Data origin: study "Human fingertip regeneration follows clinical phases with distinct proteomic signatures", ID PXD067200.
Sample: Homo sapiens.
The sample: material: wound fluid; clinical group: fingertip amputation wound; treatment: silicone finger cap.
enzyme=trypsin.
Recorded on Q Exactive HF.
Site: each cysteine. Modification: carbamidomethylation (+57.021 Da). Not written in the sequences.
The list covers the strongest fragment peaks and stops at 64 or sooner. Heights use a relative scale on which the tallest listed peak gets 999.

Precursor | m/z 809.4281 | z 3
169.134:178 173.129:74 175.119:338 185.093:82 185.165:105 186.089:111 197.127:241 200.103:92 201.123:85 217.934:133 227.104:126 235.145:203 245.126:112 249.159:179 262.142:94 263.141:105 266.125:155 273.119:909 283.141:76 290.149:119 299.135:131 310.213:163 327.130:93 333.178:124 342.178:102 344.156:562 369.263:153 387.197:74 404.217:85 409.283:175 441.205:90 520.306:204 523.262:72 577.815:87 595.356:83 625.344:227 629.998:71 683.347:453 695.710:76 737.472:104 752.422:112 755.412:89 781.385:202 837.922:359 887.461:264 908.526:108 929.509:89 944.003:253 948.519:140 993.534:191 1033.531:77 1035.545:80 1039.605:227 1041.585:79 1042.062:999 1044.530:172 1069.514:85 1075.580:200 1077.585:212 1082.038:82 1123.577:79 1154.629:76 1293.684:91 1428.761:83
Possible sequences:
  SGQAPVLVIYEDS[Formyl]KRPSGIPER (fairly confident, 85%)
  something unlisted (doubtful, 15%)
Calculated monoisotopic mass: 2425.2601 Da | Precursor mass error: +1.0 ppm | Matched intensity: 60% | Backbone bonds with an ion: 11 of 21 | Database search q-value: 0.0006 | Neutral mass: 2425.262 Da | Order taken from the database: S1-Q3, Y10-D12, K14-R15, P16-E21
Peaks accounted for:
internal-PV-CO	169.134
y1+	175.119
internal-PS	185.093
internal-GQ	186.089
internal-PV	197.127
internal-QA	200.103
internal-PE	227.104
a3+	245.126
b3+	273.119
internal-PVL	310.213
b4-NH3+	327.130
b4+	344.156
internal-PVLV	409.283
b5+	441.205
y9++	520.306
y10++	577.815
b8+	752.422
y7+	755.412
y13++	781.385
y14++	837.922
y15++	887.461
y16++	944.003
y17++	993.534
y9+	1039.605
y18++	1042.062
y19++	1077.585
y10+	1154.629